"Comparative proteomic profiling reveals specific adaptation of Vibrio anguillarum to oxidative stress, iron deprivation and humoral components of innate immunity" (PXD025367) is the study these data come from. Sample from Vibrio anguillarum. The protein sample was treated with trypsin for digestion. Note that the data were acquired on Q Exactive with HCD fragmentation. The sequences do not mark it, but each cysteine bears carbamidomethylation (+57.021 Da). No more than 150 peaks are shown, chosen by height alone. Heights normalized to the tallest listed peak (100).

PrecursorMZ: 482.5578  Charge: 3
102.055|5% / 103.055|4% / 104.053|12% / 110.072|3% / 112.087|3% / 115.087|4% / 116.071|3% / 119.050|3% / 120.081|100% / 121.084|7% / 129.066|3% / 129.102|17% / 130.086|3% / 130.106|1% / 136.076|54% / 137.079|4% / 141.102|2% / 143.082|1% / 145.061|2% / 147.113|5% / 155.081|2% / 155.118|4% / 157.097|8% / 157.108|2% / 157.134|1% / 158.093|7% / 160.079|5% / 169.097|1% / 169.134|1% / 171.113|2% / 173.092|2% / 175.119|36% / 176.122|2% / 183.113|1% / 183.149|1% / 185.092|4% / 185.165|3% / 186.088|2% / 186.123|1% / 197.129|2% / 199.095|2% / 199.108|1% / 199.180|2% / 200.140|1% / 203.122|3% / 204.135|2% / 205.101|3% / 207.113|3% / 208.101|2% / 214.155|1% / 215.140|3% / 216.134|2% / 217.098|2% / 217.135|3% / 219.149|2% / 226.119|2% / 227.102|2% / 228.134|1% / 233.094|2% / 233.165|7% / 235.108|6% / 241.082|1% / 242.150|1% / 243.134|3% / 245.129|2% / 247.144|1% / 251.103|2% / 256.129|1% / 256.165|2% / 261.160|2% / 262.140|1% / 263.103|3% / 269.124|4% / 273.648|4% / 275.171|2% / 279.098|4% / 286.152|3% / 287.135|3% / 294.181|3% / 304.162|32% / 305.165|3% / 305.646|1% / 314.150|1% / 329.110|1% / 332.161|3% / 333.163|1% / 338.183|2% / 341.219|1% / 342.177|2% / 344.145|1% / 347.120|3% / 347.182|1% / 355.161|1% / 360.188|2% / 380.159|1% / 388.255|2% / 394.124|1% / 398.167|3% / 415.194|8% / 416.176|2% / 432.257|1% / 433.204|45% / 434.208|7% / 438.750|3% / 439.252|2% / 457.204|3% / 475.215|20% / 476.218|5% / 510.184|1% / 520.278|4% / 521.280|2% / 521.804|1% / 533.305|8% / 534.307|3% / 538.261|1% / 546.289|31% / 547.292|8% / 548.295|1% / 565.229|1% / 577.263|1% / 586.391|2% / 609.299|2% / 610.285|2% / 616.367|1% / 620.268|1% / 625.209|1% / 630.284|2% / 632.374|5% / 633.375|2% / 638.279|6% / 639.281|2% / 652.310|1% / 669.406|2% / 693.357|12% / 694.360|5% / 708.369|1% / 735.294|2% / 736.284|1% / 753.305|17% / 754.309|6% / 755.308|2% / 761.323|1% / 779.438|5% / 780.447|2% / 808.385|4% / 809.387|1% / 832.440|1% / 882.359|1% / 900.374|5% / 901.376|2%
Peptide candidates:
#1 KSGSDYDFLEER, 99%
Elemental formula: C62H92N16O24
Calculated mass: 1444.6470 Da
Backbone bonds with an ion: 9 of 11
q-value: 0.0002
Fragment matches:
102.055	Imm-E
112.087	Imm-R-NH3
120.081	Imm-F
121.084	Imm-F M+1
136.076	Imm-Y
137.079	Imm-Y M+1
145.061	internal SG
157.108	y1-H2O
158.093	y1-NH3
175.119	y1
176.122	y1 M+1
199.108	b2-NH3
208.101	y3-H2O^2
215.140	internal LE-CO
216.134	b2
233.165	internal FL-CO
235.108	internal DF-CO
243.134	internal LE
251.103	internal DY-CO
256.129	b3-NH3
261.160	internal FL
263.103	internal DF
273.648	y4^2
279.098	internal DY
286.152	y2-H2O
287.135	y2-NH3
304.162	y2
305.165	y2 M+1
342.177	b4-H2O
347.120	internal SGSD
347.182	y5^2
360.188	b4
394.124	internal DYD
415.194	y3-H2O
416.176	y3-NH3
433.204	y3
434.208	y3 M+1
457.204	b5-H2O
475.215	b5
476.218	b5 M+1
546.289	y4
547.292	y4 M+1
548.295	y4 M+2
610.285	a6
620.268	b6-H2O
638.279	b6
639.281	b6 M+1
693.357	y5
694.360	y5 M+1
735.294	b7-H2O
736.284	b7-NH3
753.305	b7
754.309	b7 M+1
755.308	b7 M+2
808.385	y6
809.387	y6 M+1
882.359	b8-H2O
900.374	b8
901.376	b8 M+1